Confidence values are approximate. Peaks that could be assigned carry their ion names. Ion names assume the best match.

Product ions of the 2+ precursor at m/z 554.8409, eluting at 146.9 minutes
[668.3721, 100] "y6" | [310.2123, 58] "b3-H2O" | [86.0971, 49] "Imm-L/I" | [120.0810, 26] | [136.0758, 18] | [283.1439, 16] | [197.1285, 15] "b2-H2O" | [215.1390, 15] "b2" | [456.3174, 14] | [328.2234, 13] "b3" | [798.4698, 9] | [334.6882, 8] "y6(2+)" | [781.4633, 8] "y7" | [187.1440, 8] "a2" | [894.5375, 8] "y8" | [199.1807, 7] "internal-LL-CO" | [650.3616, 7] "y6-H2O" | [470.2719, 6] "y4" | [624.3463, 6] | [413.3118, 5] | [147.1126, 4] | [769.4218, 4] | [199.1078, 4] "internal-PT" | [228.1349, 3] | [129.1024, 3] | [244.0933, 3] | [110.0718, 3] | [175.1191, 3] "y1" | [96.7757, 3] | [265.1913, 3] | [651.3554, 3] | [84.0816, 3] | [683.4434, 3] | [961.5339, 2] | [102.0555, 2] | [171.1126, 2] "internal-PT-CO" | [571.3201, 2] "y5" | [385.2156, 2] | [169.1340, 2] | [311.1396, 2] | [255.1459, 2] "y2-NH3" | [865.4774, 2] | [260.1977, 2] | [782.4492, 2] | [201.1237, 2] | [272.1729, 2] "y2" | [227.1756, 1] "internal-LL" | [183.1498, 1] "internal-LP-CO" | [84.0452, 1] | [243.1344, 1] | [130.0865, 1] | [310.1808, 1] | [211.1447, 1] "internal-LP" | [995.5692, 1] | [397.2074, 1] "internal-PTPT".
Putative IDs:
1. LTLLPTPTPR (99%)
PTMs: none | Elemental formula: C51H89N13O14 | Share of listed intensity explained: 68% | Backbone bonds with an ion: 7 of 9 | Peptide ends: one end was not made by the enzyme | Order taken from the database: L1-T2, P7-T8

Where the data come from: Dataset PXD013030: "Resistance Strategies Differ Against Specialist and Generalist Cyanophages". Experimental condition: organism: Synechococcus; treatment: cyanophage infection. Proteolytic enzyme: trypsin. Tandem mass spectra were obtained on Q Exactive by means of HCD fragmentation.